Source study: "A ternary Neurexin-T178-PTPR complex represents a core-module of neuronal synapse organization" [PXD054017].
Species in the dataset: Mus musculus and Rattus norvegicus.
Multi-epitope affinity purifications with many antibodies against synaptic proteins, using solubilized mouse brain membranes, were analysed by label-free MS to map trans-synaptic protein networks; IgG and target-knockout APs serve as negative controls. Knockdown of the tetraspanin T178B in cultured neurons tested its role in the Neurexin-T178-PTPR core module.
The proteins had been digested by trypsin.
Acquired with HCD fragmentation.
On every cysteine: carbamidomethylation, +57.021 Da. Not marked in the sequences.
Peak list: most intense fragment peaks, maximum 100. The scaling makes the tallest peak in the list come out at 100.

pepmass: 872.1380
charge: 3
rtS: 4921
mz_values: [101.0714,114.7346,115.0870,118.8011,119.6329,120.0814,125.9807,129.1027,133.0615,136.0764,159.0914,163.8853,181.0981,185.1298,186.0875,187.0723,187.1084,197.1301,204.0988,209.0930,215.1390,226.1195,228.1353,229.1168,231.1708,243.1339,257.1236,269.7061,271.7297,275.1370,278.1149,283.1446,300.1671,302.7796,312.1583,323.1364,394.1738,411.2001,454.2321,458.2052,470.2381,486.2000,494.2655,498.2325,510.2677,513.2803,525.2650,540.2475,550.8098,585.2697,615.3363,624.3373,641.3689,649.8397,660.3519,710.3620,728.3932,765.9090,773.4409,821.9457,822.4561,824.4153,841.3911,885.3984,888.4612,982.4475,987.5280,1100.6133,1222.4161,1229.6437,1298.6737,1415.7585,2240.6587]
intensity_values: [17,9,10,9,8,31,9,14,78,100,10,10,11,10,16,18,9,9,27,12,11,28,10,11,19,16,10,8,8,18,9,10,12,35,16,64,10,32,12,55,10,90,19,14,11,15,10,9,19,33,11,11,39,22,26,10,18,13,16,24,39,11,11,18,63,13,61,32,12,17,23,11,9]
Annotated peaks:
- y2, 231.1708
- y6, 641.3689
- y7, 728.3932
- b4, 513.2803
- b5, 660.3519
- b6, 773.4409
- b7, 888.4612
- b8, 987.5280
- b8^2+, 494.2655
- b9, 1100.6133
- b9^2+, 550.8098
- b10^2+, 615.3363
- b12, 1415.7585
- b14^2+, 821.9457
- y6-NH3, 624.3373
- b11-H2O, 1298.6737
- b11-H2O^2+, 649.8397
- internal PQGQ, 411.2001
- internal PQGQV, 510.2677
- immonium Q, 101.0714
- immonium F, 120.0814
Match: RNELFLDVLESVNLLMSPQGQVL
ID confidence: high
Other candidates: -
Cleavages seen: 12 of 22; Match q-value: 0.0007; Measured neutral mass: 2613.392 Da; Cleavage: one end was not made by the enzyme; Residues the ladder does not order: R1-L4, S11-V12, N13-L14, L15-M16, P18-Q21, V22-L23